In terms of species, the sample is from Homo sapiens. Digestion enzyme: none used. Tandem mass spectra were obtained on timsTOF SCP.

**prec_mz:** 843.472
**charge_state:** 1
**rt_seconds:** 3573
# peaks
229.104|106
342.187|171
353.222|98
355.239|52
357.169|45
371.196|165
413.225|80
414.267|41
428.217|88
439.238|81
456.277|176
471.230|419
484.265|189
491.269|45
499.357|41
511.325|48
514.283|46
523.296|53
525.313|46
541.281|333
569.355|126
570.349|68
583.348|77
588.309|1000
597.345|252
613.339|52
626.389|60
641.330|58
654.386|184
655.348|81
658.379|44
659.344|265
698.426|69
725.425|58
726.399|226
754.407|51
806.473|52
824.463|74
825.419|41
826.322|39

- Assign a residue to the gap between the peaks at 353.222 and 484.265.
  The difference is 131.043, which corresponds to methionine (M), residue mass 131.040.

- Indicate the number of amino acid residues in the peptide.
  Peptide length = 8 residues.

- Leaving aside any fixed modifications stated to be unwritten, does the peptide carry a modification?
  None.

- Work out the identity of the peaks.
  * 491.269 = y_4
* 588.309 = y_5
* 659.344 = y_6
* 353.222 = b_4
* 484.265 = b_5
* 597.345 = b_6
* 726.399 = b_7
* 641.330 = y_6-H2O
* 754.407 = y_7-H2O
* 569.355 = a_6
* 229.104 = PM internal
* 342.187 = PML internal
* 413.225 = LAPM internal
* 471.230 = PMLE internal
* 570.349 = a_6 M+1

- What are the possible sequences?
  ALAPMLEV 95%

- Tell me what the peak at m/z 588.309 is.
  The ion observed at m/z 588.309 is y_5. It represents the last 5 residues (PMLEV), charge 1+.

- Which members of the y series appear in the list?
  y4, y5 and y6.

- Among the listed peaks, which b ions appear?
  b4, b5, b6 and b7.

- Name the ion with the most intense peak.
  The signal at m/z 588.309 is annotated y_5: the last 5 residues (PMLEV), charge 1+.